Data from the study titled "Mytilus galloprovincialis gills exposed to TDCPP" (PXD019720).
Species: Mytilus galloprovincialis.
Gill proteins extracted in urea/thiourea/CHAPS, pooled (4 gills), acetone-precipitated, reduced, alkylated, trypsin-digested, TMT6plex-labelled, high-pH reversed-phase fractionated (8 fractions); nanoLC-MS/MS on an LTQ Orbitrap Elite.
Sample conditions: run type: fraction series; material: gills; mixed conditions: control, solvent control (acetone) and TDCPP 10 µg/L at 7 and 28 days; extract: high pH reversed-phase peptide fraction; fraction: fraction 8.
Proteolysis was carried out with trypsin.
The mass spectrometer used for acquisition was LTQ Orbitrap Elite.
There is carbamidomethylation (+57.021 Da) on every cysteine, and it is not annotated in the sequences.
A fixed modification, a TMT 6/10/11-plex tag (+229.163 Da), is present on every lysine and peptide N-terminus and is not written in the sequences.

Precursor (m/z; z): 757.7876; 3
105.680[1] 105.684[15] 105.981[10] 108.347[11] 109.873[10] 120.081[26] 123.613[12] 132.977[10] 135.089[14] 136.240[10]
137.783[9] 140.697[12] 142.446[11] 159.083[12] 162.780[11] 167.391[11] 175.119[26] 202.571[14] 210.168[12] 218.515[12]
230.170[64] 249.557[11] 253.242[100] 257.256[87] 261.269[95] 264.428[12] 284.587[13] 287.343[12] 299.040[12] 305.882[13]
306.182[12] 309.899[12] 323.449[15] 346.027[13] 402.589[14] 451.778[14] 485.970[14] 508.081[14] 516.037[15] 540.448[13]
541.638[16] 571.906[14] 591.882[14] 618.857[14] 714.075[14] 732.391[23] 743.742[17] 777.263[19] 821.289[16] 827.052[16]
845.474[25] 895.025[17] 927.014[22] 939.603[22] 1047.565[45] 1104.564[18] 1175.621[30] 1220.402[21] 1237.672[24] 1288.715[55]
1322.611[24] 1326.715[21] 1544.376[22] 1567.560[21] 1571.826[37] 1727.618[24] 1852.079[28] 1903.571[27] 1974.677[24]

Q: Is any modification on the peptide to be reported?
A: Modifications to report: none.

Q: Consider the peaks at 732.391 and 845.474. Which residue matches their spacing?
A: Gap 113.083: leucine or isoleucine (L/I), residue mass 113.084.

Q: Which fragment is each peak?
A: y1 175.12, tag ion 230.17, y6 732.39, y7 845.47, y9 1047.57, y10 1175.62, y11 1288.72, y13 1571.83

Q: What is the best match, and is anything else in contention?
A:
#1 KLPWLQTTLSEEVLR | confident, 99%